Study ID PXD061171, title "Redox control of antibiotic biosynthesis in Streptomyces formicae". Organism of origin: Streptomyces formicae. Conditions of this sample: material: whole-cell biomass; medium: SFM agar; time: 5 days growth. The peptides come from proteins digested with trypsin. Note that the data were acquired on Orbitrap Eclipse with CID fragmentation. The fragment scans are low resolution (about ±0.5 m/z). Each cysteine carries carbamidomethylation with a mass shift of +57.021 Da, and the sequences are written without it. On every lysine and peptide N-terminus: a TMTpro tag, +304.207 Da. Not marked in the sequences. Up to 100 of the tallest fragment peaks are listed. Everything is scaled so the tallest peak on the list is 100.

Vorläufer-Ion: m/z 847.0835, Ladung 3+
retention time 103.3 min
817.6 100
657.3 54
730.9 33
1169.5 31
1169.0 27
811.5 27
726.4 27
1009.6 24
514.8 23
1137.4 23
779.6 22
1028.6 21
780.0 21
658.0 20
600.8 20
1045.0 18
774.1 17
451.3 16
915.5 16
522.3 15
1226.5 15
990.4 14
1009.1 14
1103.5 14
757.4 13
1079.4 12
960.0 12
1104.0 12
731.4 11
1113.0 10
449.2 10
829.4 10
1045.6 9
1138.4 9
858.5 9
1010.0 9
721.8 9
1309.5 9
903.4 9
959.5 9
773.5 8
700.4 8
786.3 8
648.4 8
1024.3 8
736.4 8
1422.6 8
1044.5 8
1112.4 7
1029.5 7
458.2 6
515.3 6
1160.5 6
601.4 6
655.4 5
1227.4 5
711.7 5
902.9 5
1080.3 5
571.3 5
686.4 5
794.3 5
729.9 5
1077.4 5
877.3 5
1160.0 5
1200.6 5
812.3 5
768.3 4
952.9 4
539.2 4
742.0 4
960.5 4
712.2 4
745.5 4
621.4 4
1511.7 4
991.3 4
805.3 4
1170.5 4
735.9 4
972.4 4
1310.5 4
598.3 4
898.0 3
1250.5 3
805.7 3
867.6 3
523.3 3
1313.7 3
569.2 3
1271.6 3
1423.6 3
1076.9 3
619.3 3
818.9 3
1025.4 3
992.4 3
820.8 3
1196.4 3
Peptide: AYFATGIDGLFSDNCDTALLA (highly likely, 90%)
Modified residues: only the fixed ones
Elemental formula: C107[13C]7H172N24[15N]2O37S
Theoretical neutral mass: 2538.2273 Da
Matched intensity: 27%
Cleavages seen: 12 of 20
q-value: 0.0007
Taxon: Streptomyces formicae
Observed mass: 2538.229 Da
Order not fixed by the main ion series: A1-Y2, D8-G9, S12-D13, N14-A18, L20-A21
Interpreted peaks:
b10^2 657.3
b11^2 730.9
b19^2 1169.5
b7 1028.6
b6 915.5
y11 1226.5
b18-H2O^2 1103.5
b4 757.4
y10 1079.4
b15-H2O^2 960.0
b18^2 1113.0
b5 858.5
b7 isotope 1029.5
y11 isotope 1227.4
y10 isotope 1080.3
b3 686.4
y8 877.3
b9 1200.6
b2 539.2
y14 1511.7
b10 1313.7